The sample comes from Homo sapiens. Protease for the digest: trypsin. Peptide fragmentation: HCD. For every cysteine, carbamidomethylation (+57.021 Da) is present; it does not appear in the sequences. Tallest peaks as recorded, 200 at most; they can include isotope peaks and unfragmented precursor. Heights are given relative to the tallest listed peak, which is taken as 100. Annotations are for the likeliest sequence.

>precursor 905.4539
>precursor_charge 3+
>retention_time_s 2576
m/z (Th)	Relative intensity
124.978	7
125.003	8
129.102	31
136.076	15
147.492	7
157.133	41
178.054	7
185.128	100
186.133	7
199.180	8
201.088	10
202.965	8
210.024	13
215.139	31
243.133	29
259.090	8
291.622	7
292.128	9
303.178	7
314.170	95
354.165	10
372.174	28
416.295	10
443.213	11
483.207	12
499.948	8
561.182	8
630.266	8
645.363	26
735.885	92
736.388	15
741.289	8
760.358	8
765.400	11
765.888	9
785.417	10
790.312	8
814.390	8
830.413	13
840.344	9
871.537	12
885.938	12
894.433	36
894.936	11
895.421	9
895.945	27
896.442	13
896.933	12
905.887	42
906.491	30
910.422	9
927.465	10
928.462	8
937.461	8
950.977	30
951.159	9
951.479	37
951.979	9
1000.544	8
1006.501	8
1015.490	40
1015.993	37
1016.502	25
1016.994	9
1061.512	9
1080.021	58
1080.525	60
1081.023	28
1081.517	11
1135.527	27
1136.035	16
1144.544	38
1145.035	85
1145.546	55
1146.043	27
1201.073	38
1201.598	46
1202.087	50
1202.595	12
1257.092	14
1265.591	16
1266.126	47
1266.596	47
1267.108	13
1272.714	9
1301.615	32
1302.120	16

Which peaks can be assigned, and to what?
{"416.30": "y3", "645.36": "y5", "871.54": "y7", "1272.71": "y11", "765.40": "y13^2", "894.43": "y15^2", "950.98": "y16^2", "1015.49": "y17^2", "1080.02": "y18^2", "1144.54": "y19^2", "1201.07": "y20^2", "1265.59": "y21^2", "185.13": "b2", "314.17": "b3", "814.39": "b7", "927.47": "b8", "129.10": "y1-18", "885.94": "y15-17^2", "1006.50": "y17-18^2", "1135.53": "y19-18^2", "1257.09": "y21-17^2", "910.42": "b8-17", "157.13": "a2", "201.09": "internal AQ[Deamidated]", "215.14": "internal Q[Deamidated]L-28", "243.13": "internal Q[Deamidated]L", "259.09": "internal EE", "354.17": "internal Q[Deamidated]LE-18", "372.17": "internal Q[Deamidated]LE", "443.21": "internal AQ[Deamidated]LE", "186.13": "b2 isotope", "894.94": "y15^2 isotope", "928.46": "b8 isotope", "951.48": "y16^2 isotope", "951.98": "y16^2 2nd isotope", "1015.99": "y17^2 isotope", "1016.50": "y17^2 2nd isotope", "1080.53": "y18^2 isotope", "1081.02": "y18^2 2nd isotope", "1081.52": "y18^2 3rd isotope", "1136.04": "y19-18^2 isotope", "1145.04": "y19^2 isotope", "1145.55": "y19^2 2nd isotope", "1146.04": "y19^2 3rd isotope"}

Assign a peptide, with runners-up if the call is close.
  IAQ[Deamidated]LEEELEEEQGNTELINDRLK (confident, 99%)

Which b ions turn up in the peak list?
b2, b3, b7 and b8.